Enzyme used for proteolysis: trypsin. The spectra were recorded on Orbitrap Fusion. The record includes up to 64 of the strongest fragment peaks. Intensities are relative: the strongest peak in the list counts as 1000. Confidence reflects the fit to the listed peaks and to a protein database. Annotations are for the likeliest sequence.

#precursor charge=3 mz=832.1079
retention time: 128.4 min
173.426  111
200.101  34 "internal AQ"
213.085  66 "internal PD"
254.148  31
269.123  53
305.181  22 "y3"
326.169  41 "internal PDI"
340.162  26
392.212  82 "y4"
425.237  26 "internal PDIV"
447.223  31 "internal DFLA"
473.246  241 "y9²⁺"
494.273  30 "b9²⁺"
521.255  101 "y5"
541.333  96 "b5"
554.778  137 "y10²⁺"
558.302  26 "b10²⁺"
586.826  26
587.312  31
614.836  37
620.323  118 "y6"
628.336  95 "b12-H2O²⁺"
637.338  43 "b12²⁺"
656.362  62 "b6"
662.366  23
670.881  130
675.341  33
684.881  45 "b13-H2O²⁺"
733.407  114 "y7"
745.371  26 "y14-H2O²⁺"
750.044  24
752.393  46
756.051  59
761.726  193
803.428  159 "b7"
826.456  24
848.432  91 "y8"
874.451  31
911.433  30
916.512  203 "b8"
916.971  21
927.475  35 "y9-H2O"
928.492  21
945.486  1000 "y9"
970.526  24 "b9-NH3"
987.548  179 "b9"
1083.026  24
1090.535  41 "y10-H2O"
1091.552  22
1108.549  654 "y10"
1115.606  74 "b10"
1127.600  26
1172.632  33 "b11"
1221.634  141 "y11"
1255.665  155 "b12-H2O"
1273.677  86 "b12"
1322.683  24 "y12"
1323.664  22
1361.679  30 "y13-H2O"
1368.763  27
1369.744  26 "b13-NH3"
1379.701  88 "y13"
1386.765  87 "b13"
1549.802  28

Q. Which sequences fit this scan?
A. KLEGIDFLAQGTIYPDIVESGTK
Match probability: 99%

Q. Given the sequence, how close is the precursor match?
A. Compared with the calculated m/z (832.1074), the error amounts to +0.6 ppm.

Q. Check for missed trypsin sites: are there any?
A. Number missed: 1, directly after K1.

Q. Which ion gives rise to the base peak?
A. Assignment for m/z 945.486: y9, i.e. the last 9 residues (PDIVESGTK), charge 1+.

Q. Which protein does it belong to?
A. GMP synthase (glutamine-hydrolyzing) (ABID13_001687, A0ABV2FVK3, Enterocloster citroniae), residues 235 to 257 (shared; other genes: 2).